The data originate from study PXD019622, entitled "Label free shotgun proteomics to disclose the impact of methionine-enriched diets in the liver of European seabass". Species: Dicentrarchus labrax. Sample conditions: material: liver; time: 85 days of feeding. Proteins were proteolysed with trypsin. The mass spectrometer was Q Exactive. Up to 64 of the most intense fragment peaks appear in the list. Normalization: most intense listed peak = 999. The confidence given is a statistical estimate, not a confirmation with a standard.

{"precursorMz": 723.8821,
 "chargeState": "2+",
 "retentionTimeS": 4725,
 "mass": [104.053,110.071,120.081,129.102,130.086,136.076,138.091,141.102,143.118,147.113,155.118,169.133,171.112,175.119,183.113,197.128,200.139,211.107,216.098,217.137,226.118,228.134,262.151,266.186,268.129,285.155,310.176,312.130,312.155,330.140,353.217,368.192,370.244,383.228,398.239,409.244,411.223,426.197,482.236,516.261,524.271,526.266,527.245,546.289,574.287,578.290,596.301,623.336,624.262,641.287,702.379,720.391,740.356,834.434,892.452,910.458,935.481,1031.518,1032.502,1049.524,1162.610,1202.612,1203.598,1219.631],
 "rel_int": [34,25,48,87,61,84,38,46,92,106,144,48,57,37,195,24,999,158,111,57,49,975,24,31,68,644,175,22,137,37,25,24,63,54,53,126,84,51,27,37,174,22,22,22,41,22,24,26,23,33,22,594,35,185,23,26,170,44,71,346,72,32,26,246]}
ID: NLGINTNPVDVYK
ID confidence: high
Error: -1.2 ppm
Explained intensity: 85%
Cleavages seen: 11 of 12
Source protein: IQ motif containing GTPase activating protein 2 (iqgap2, A0A8C4IQQ0)
Protein positions: 1091-1103
Protein's organism: Dicentrarchus labrax
Precursor neutral mass: 1445.750 Da
Peak labels: 147.113 y1; 310.176 y2; 409.244 y3; 524.271 y4; 623.336 y5; 720.391 y6; 834.434 y7; 935.481 y8; 1049.524 y9; 1162.610 y10; 1219.631 y11; 228.134 b2; 285.155 b3; 398.239 b4; 129.102 y1-H2O; 130.086 y1-NH3; 702.379 y6-H2O; 1031.518 y9-H2O; 1032.502 y9-NH3; 516.261 y9-H2O²⁺; 1202.612 y11-NH3; 211.107 b2-NH3; 268.129 b3-NH3; 596.301 b6-NH3; 200.139 a2; 370.244 a4; 143.118 internal-LG-CO; 169.133 internal-PV-CO; 171.112 internal-LG; 197.128 internal-PV; 216.098 internal-NT; 312.130 internal-NTN-H2O; 312.155 internal-PVD; 330.140 internal-NTN; 411.223 internal-PVDV; 426.197 internal-NPVD; 574.287 internal-PVDVY; 136.076 immonium Y